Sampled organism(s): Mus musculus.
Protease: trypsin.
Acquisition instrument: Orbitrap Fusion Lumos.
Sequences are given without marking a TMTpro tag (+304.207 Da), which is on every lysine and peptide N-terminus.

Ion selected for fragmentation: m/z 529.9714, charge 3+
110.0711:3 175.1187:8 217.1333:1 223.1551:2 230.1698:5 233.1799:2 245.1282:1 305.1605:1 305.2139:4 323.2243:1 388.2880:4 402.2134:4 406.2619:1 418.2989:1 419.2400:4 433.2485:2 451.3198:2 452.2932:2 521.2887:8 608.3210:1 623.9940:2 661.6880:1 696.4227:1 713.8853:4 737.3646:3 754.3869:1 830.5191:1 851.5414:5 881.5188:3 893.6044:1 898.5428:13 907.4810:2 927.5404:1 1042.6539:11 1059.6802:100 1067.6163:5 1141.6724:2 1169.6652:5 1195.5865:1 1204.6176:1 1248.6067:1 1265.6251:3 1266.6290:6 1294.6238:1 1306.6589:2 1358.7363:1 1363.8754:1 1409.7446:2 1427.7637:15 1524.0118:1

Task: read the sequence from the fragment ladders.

Precursor m/z 529.9714 at 3+ works out to 1586.892 Da neutral mass.

The y ions, taken from the C-terminus, build up from water plus a proton (19.018):
y1 175.1187: +156.1009 = R
y3 419.2400: +244.1213 = a gap that fits F + P, or L/I + M (order open)
y4 851.5414: +432.3014 = K(+304.21)
y6 1067.6163: +216.0749 = a gap that fits C + L/I, or D + T, or E + S (order open)
Beyond the last y ion, up to the whole peptide (MH+): 520.28 = a gap that fits C + L/I, or D + T, or E + S, after taking off the terminal +304.21 (order open)

b ions read from the N-terminal end; the starting point is a proton (1.007):
b1 406.2619: +405.2546 = T with the terminal +304.21
b2 521.2887: +115.0268 = D
b3 608.3210: +87.0323 = S
b4 737.3646: +129.0436 = E
b5 1169.6652: +432.3006 = K(+304.21)
The whole peptide (MH+ - H2O) lies 400.22 above the last b ion, matching a gap (residues unknown)

Result: TDSEK{244.1213}R, incomplete where a mass is shown.

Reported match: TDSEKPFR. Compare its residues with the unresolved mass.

- PF: calculated 244.121, observed 244.1213
Its calculated mass is 1586.891 Da, and the precursor gives 1586.892.

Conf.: 99%
Annotation:
mz,ion
175.1187,y(1)
305.1605,y(2)-NH3
305.2139,whole tag
402.2134,y(3)-NH3
406.2619,b(1)
419.2400,y(3)
521.2887,b(2)
608.3210,b(3)
737.3646,b(4)
851.5414,y(4)
1067.6163,y(6)
1141.6724,a(5)
1169.6652,b(5)